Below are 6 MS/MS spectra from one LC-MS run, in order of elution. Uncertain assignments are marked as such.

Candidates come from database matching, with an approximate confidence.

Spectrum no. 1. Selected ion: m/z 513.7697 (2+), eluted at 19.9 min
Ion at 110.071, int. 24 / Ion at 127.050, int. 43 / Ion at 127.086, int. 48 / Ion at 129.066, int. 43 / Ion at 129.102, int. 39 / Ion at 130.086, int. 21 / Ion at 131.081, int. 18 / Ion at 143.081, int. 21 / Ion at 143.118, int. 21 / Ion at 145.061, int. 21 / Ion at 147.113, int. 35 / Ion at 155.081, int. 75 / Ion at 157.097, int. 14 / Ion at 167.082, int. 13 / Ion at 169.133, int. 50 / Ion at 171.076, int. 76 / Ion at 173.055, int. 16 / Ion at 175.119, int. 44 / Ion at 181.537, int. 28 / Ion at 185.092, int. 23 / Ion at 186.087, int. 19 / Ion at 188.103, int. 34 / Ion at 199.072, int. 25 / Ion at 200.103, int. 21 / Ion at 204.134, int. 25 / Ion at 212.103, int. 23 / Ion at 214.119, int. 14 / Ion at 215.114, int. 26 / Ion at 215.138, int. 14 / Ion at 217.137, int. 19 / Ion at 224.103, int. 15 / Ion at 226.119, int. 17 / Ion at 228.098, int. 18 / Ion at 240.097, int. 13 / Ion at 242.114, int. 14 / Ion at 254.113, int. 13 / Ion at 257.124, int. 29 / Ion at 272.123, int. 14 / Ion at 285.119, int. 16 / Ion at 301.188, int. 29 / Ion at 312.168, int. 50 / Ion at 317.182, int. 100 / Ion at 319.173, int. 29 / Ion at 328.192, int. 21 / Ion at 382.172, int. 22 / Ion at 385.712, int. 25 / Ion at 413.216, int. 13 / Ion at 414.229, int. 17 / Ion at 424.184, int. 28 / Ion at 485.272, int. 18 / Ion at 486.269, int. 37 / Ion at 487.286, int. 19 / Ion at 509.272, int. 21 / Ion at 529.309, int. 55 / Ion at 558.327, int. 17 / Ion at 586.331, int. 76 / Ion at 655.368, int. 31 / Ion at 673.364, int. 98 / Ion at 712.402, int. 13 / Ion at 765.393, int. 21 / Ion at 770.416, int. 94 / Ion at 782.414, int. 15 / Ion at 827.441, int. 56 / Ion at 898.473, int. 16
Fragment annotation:
ion	m/z
b2	129.066
y1	175.119
b3	200.103
GPS-H2O internal	224.103
AGP internal	226.119
GPS internal	242.114
b4	257.124
y3	319.173
y8^2	385.712
PSGPIG internal	509.272
y5	529.309
y6	586.331
y7	673.364
b10	765.393
y8	770.416
y9	827.441
y10	898.473
Peptide call: GAAGPSGPIGSR 99%
Monoisotopic mass: 1025.5254 Da | Bond coverage: 9 of 11 | Species: Mus musculus | Specificity: one end was not made by the enzyme | Residues the ladder does not order: G1-A2, P8-I9

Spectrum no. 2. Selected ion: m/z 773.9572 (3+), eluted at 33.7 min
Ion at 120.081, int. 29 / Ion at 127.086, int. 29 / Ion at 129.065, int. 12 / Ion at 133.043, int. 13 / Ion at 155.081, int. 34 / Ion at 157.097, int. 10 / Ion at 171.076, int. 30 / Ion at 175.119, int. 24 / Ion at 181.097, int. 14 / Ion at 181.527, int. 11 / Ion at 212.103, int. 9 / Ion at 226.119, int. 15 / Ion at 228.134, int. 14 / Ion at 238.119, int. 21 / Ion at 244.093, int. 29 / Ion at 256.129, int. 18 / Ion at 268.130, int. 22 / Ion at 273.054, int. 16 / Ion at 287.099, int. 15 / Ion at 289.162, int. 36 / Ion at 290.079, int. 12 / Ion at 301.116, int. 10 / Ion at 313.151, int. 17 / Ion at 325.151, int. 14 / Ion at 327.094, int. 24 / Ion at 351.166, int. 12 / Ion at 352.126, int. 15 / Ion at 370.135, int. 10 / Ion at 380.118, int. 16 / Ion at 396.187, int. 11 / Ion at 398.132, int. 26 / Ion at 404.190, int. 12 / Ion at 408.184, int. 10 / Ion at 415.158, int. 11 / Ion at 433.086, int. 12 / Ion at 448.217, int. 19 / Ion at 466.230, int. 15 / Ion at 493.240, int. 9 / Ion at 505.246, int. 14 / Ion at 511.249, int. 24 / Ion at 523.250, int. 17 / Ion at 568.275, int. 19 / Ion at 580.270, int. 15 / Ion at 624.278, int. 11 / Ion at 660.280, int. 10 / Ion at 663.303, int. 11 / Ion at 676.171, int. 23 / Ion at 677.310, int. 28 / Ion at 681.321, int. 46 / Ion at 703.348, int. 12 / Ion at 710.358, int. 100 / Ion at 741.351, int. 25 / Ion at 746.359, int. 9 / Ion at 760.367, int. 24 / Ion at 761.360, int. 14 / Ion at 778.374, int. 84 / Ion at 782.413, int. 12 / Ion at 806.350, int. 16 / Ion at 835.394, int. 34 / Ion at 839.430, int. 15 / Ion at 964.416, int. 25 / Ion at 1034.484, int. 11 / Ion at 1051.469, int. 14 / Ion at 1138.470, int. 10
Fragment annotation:
ion	m/z
immonium F	120.081
immonium C(cam)	133.043
y1	175.119
b2	273.054
y2	289.162
y3	404.190
b3	433.086
y5-NH3	660.280
b5	676.171
y5	677.310
y6	806.350
y8	964.416
Peptide call: C(pyrocam)EC(cam)NEGFQSSSSGTEC(cam)LDNR 75% or something unlisted 25%

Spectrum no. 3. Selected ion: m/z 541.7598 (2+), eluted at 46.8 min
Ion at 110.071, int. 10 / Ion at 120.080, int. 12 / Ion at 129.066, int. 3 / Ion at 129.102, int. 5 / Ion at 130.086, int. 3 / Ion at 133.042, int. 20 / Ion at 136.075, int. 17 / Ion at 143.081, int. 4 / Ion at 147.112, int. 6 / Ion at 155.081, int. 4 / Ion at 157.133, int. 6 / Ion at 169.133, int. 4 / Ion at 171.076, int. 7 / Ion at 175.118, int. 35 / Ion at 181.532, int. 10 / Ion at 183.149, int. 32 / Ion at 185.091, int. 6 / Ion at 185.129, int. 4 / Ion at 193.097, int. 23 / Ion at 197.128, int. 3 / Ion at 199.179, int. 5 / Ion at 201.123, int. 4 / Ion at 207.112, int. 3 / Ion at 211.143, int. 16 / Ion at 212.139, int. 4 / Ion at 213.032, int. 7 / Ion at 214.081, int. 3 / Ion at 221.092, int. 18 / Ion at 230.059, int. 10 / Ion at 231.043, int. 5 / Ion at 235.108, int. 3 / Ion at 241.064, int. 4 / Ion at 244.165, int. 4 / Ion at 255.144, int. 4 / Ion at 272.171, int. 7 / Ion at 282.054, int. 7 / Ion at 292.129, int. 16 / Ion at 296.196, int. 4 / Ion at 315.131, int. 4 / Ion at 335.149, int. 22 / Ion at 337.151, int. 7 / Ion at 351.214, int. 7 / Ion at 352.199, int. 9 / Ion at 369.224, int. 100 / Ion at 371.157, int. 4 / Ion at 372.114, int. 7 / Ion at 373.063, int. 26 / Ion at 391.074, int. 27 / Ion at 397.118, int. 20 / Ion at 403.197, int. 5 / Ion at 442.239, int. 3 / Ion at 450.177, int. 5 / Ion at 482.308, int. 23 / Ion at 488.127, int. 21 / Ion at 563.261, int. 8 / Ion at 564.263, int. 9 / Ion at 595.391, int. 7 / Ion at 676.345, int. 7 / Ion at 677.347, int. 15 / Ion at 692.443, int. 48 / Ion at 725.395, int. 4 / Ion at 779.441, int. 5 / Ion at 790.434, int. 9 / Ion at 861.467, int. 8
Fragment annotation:
ion	m/z
immonium C(cam)	133.042
y1	175.118
PL-CO internal	183.149
PL internal	211.143
b2-H2O	213.032
b2	231.043
y2-NH3	255.144
y2	272.171
y3-H2O	351.214
y3-NH3	352.199
y3	369.224
b3-H2O	373.063
b3	391.074
y4	482.308
b4	488.127
y5	595.391
y6	692.443
Peptide call: C(pyrocam)SC(cam)PLLPPR 75% or something unlisted 25%

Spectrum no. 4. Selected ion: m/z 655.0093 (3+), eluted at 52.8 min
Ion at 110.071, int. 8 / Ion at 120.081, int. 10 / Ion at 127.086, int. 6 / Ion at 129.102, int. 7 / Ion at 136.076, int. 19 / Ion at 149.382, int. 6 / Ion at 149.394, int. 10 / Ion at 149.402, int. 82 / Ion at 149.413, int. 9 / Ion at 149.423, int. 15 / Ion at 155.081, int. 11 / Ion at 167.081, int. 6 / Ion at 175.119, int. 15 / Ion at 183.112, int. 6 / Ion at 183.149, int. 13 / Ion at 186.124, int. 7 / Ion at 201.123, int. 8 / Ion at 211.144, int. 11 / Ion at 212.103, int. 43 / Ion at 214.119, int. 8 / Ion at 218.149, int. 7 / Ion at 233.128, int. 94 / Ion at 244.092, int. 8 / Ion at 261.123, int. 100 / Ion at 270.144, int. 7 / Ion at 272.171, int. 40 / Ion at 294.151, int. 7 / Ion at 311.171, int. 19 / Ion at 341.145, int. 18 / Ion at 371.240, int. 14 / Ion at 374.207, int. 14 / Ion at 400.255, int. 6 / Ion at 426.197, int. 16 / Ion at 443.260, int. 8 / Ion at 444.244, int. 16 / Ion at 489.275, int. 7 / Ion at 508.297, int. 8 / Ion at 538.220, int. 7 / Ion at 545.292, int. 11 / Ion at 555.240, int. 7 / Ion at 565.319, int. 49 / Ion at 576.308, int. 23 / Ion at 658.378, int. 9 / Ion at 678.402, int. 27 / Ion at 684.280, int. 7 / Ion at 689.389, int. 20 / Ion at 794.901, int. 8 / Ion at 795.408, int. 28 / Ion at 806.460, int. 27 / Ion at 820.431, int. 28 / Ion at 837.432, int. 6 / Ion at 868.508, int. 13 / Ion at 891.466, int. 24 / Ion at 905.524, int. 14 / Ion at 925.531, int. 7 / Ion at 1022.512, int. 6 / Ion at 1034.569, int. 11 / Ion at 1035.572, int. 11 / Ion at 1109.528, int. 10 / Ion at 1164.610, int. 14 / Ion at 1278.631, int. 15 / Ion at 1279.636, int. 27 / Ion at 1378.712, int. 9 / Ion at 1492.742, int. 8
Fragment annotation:
ion	m/z
y1-H2O	129.102
a2	186.124
y2-NH3	201.123
b2	214.119
y2	218.149
y4	444.244
y5	545.292
y6	658.378
y8	868.508
y9	925.531
Peptide call: VNAGDQPGADLGPLITPQ(deam)AK 85% or something unlisted 15%
Monoisotopic mass: 1962.0058 Da | Bond coverage: 7 of 19 | Species: Mus musculus | Residues the ladder does not order: V1-N2, A3-L11, P13-L14, P17-Q18, A19-K20
Likely interfering peptide: PYLPNVDEEVQIGHVPR [z=3] - y1 175.119, b2 261.123, y2 272.171, y3 371.240, b3 374.207, y4 508.297, y5 565.319, y6 678.402, y7 806.460, y8 905.524, y9 1034.569

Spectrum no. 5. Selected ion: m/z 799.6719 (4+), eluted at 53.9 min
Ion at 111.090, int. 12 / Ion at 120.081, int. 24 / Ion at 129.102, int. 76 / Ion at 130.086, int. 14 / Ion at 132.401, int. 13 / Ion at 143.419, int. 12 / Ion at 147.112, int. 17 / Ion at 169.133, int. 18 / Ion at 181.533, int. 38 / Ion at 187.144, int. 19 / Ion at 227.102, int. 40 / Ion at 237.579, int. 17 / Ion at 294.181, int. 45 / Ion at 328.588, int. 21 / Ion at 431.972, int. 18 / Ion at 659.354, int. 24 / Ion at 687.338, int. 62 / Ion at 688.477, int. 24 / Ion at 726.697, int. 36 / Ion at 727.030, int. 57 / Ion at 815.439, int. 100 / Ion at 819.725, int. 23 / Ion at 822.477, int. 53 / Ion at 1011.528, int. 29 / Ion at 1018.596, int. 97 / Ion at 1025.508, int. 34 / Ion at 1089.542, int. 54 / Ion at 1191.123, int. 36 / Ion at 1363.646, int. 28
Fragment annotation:
ion	m/z
immonium F	120.081
y1-H2O	129.102
y1-NH3	130.086
y1	147.112
PE internal	227.102
y2	294.181
b7	687.338
b20^3	726.697
b20^3 13C	727.030
b8	815.439
y7	822.477
y9	1018.596
b19^2	1025.508
b20^2	1089.542
y21^2	1191.123
Peptide call: AGR(me)GETTKPEEGTERPEPIQPVTLNLSFK 25% or AGRGETTK(me)PEEGTERPEPIQPVTLNLSFK 10% or something unlisted 65%

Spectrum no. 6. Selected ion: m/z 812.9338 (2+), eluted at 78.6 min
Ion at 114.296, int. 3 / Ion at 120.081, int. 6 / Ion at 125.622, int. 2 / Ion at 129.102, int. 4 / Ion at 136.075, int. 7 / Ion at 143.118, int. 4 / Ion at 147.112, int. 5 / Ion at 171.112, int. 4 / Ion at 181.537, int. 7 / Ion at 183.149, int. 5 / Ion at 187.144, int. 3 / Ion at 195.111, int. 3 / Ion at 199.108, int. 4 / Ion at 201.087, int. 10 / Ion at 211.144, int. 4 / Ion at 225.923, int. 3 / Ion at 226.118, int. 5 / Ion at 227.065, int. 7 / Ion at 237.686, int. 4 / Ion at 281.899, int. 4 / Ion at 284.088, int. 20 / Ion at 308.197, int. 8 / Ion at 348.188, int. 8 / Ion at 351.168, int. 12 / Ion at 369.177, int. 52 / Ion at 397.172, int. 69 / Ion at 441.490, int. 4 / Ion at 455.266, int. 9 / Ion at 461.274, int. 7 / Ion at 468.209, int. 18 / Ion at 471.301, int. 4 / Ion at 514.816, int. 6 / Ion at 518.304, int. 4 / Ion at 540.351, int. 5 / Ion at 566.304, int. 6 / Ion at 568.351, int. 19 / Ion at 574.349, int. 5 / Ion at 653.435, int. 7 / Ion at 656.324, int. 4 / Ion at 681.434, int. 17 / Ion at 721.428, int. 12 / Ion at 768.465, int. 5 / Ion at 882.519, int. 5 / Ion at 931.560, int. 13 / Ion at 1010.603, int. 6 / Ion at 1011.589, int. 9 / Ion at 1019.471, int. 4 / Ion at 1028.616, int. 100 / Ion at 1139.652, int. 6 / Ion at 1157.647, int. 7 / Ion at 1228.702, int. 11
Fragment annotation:
ion	m/z
immonium F	120.081
y1-H2O	129.102
GI-CO internal	143.118
y1	147.112
GI internal	171.112
PI-CO internal	183.149
PP internal	195.111
AE internal	201.087
PI internal	211.144
b2	227.065
b3	284.088
PPI internal	308.197
y3	348.188
a4	369.177
b4	397.172
PPIF internal	455.266
y4	461.274
b5	468.209
PIFL internal	471.301
y9^2	514.816
PPIFL internal	568.351
y5	574.349
PPIFLL internal	681.434
y6	721.428
y8	931.560
y9-H2O	1010.603
y9-NH3	1011.589
y9	1028.616
y10-H2O	1139.652
y10	1157.647
y11	1228.702
Peptide call: EN(-nh3)GIAEPPIFLLSNK 35% or EN(-nh3)GIAEPPIFLISNK 35% or something unlisted 30%

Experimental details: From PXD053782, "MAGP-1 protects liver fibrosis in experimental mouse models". Sample from Mus musculus. Sample details: material: liver extracellular matrix scaffold; genotype: wild type (Mfap2+/+ littermate); treatment: carbon tetrachloride (CCl4) injection; time: 8 weeks of CCl4; extract: decellularized insoluble matrix, in-solution digest. Proteolytic enzyme: trypsin. Instrument = LTQ Orbitrap Elite; fragmentation = HCD.